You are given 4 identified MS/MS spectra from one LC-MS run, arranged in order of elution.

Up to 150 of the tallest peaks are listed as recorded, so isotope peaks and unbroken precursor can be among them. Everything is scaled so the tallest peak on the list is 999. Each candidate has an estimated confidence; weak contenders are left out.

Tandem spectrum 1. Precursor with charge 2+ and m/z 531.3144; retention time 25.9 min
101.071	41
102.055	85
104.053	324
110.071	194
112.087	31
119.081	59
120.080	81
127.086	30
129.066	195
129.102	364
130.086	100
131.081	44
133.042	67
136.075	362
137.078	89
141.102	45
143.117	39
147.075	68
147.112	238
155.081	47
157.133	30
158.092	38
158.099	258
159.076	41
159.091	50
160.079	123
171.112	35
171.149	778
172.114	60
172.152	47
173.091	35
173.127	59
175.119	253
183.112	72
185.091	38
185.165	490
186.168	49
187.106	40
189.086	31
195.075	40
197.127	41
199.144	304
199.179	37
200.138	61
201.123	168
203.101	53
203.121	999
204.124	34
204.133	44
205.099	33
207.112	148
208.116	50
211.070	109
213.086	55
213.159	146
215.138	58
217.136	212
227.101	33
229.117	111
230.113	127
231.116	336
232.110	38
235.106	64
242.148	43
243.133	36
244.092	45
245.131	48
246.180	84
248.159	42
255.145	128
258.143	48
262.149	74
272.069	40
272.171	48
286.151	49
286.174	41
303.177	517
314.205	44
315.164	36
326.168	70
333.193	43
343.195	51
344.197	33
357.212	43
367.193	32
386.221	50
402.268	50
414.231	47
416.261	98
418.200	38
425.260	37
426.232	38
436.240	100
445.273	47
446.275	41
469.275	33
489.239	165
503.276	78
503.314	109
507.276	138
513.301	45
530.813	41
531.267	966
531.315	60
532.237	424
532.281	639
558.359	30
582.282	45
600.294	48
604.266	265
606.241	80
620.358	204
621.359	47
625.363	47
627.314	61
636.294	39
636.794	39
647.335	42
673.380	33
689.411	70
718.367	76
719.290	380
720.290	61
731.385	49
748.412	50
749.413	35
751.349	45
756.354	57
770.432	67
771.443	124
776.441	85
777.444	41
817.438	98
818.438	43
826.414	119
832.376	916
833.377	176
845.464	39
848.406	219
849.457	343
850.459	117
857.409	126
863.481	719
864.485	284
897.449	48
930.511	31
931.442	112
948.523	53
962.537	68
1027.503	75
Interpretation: VVSSSVTGVVK
Est. probability: 0.98
Runners-up: n/a
Ion assignments: 129.102 = y1-H2O; 130.086 = y1-NH3; 147.112 = y1; 171.149 = a2; 172.152 = a2 isotope; 199.144 = b2; 246.180 = y2; 286.174 = b3; 402.268 = y4; 503.314 = y5; 689.411 = y7; 776.441 = y8; 777.444 = y8 isotope; 845.464 = y9-H2O; 863.481 = y9; 864.485 = y9 isotope; 962.537 = y10
Likely interfering peptide: LVTQLASTTK, 2+, precursor 531.31. Ions: 213.159 = b2; 248.159 = y2; 314.205 = b3; 436.240 = y4; 507.276 = y5; 620.358 = y6; 748.412 = y7; 849.457 = y8; 948.523 = y9

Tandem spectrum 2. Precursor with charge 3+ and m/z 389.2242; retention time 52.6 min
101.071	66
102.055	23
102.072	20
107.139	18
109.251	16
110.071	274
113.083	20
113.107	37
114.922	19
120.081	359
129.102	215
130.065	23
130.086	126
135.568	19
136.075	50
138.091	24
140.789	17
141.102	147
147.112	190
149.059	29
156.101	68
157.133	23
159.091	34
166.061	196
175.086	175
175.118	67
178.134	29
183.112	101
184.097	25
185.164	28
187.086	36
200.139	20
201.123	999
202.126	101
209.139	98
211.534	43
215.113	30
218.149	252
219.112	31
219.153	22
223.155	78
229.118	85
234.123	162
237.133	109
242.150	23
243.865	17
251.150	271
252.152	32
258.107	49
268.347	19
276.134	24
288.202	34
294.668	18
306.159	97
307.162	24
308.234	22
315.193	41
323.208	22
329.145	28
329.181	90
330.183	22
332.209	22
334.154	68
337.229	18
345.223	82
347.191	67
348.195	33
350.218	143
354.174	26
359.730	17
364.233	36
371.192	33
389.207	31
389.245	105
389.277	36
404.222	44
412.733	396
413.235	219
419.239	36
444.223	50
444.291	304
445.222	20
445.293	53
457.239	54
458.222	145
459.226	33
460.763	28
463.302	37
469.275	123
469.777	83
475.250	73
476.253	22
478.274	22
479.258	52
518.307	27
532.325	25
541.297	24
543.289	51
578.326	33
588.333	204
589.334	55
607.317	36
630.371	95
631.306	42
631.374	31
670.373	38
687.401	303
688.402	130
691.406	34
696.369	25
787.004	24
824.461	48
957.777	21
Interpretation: DLIHVLQEAK
Est. probability: 0.99
Runners-up: n/a
Ion assignments: 101.071 = Imm-Q; 102.055 = Imm-E; 110.071 = Imm-H; 129.102 = y1-H2O; 130.086 = y1-NH3; 147.112 = y1; 200.139 = y2-H2O; 201.123 = a2; 202.126 = a2 isotope; 209.139 = int(HV-CO); 218.149 = y2; 219.153 = y2 isotope; 223.155 = int(IH-CO); 229.118 = b2; 237.133 = int(HV); 242.150 = int(LQ); 251.150 = int(IH); 252.152 = int(IH) isotope; 258.107 = int(QE); 294.668 = y5(2+); 329.145 = int(QEA); 329.181 = y3-H2O; 330.183 = y3-H2O isotope; 347.191 = y3; 348.195 = y3 isotope; 350.218 = int(IHV); 364.233 = int(LIH); 371.192 = int(LQE); 404.222 = y7-NH3(2+); 412.733 = y7(2+); 413.235 = y7(2+) isotope; 457.239 = y4-H2O; 458.222 = y4-NH3; 459.226 = y4-NH3 isotope; 460.763 = y8-NH3(2+); 463.302 = int(LIHV); 469.275 = y8(2+); 469.777 = y8(2+) isotope; 475.250 = y4; 476.253 = y4 isotope; 478.274 = int(HVLQ); 479.258 = b4; 578.326 = b5; 588.333 = y5; 589.334 = y5 isotope; 670.373 = y6-NH3; 687.401 = y6; 688.402 = y6 isotope; 691.406 = b6; 824.461 = y7

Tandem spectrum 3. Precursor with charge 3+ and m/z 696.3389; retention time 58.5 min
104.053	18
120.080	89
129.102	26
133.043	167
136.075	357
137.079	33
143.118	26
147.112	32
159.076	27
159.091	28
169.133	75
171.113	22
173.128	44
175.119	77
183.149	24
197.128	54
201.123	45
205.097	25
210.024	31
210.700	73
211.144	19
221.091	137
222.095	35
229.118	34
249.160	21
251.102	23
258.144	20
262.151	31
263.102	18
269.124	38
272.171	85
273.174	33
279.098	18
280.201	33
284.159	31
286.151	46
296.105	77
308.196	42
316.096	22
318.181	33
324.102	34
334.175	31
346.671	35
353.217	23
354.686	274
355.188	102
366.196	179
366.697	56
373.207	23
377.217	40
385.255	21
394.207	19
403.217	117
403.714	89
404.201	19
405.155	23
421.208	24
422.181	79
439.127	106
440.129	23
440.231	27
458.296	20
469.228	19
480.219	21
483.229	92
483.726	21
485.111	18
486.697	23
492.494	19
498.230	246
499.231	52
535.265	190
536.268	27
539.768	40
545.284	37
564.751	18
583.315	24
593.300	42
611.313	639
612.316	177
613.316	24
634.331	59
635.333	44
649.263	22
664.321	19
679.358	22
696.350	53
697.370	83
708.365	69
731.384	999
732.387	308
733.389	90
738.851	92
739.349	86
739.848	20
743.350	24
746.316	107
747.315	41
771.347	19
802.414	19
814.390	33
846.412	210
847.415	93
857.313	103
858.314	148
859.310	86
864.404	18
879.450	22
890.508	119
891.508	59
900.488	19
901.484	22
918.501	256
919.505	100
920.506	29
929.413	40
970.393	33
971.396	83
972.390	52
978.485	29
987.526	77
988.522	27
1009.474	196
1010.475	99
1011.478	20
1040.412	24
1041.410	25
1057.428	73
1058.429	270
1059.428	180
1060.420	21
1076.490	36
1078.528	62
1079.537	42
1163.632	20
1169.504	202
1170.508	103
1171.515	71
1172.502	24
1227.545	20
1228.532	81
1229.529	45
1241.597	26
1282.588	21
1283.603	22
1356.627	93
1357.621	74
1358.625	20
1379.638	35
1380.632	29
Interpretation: ERPDLPPIC[Carbamidomethyl]YDPVLC[Carbamidomethyl]SR
Est. probability: 0.99
Runners-up: n/a
Ion assignments: 133.043 = Imm-C(cam); 136.075 = Imm-Y; 137.079 = Imm-Y isotope; 169.133 = int(PV-CO); 175.119 = y1; 183.149 = int(LP-CO); 197.128 = int(PV); 201.123 = int(DL-CO); 211.144 = int(LP); 229.118 = int(DL); 251.102 = int(YD-CO); 262.151 = y2; 269.124 = b2-NH3; 279.098 = int(YD); 286.151 = b2; 296.105 = int(C[Carbamidomethyl]Y-CO); 308.196 = int(LPP); 324.102 = int(C[Carbamidomethyl]Y); 354.686 = b6(2+); 355.188 = b6(2+) isotope; 366.196 = y6(2+); 366.697 = y6(2+) isotope; 394.207 = b7-H2O(2+); 403.217 = b7(2+); 403.714 = b7(2+) isotope; 405.155 = y3-NH3; 422.181 = y3; 439.127 = int(C[Carbamidomethyl]YD); 440.129 = int(C[Carbamidomethyl]YD) isotope; 480.219 = b4-H2O; 498.230 = b4; 499.231 = b4 isotope; 535.265 = y4; 536.268 = y4 isotope; 539.768 = b9(2+); 583.315 = a5; 593.300 = b5-H2O; 611.313 = b5; 612.316 = b5 isotope; 613.316 = b5 2nd isotope; 634.331 = y5; 635.333 = y5 isotope; 649.263 = int(PIC[Carbamidomethyl]YD); 708.365 = b6; 731.384 = y6; 732.387 = y6 isotope; 733.389 = y6 2nd isotope; 738.851 = y12(2+); 739.349 = y12(2+) isotope; 739.848 = y12(2+) 2nd isotope; 746.316 = int(PPIC[Carbamidomethyl]YD); 747.315 = int(PPIC[Carbamidomethyl]YD) isotope; 846.412 = y7; 847.415 = y7 isotope; 890.508 = a8; 891.508 = a8 isotope; 900.488 = b8-H2O; 901.484 = b8-NH3; 918.501 = b8; 919.505 = b8 isotope; 920.506 = b8 2nd isotope; 1009.474 = y8; 1010.475 = y8 isotope; 1011.478 = y8 2nd isotope; 1078.528 = b9; 1079.537 = b9 isotope; 1169.504 = y9; 1170.508 = y9 isotope; 1171.515 = y9 2nd isotope; 1241.597 = b10; 1282.588 = y10; 1356.627 = b11; 1357.621 = b11 isotope; 1358.625 = b11 2nd isotope; 1379.638 = y11; 1380.632 = y11 isotope

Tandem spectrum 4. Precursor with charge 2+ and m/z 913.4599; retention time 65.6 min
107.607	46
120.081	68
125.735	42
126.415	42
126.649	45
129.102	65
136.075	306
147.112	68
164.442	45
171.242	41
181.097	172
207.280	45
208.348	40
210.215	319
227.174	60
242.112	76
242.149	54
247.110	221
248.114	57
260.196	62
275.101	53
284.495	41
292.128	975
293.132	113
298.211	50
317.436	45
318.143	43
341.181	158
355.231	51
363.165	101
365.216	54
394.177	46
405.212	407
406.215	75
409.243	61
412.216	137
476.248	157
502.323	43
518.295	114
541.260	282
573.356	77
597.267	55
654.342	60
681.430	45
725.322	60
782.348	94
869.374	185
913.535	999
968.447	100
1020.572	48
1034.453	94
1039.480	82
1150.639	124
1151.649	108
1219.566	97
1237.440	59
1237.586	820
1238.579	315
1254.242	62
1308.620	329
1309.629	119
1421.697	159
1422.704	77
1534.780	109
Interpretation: YQILAPTAVSGQFMDGK
Est. probability: 0.99
Runners-up: n/a
Ion assignments: 120.081 = Imm-F; 129.102 = y1-H2O; 136.075 = Imm-Y; 147.112 = y1; 227.174 = int(IL); 242.149 = int(QI); 275.101 = b2-NH3; 292.128 = b2; 293.132 = b2 isotope; 298.211 = int(ILA); 341.181 = int(APTA); 355.231 = int(QIL); 405.212 = b3; 406.215 = b3 isotope; 518.295 = b4; 597.267 = y5; 725.322 = y6; 782.348 = y7; 869.374 = y8; 968.447 = y9; 1039.480 = y10; 1219.566 = y12-H2O; 1237.586 = y12; 1238.579 = y12 isotope; 1308.620 = y13; 1309.629 = y13 isotope; 1421.697 = y14; 1422.704 = y14 isotope; 1534.780 = y15

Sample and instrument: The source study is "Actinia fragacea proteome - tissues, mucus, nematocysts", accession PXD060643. The sample was prepared from Actinia fragacea. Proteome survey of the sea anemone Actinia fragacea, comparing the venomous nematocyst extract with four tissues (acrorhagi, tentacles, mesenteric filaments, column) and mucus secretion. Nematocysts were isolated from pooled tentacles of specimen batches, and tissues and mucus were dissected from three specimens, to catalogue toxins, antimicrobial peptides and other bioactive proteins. Sample details: material: nematocysts; extract: SDT buffer protein extract, trypsin digest. The proteins were cleaved with trypsin. The instrument in this experiment was Q Exactive HF.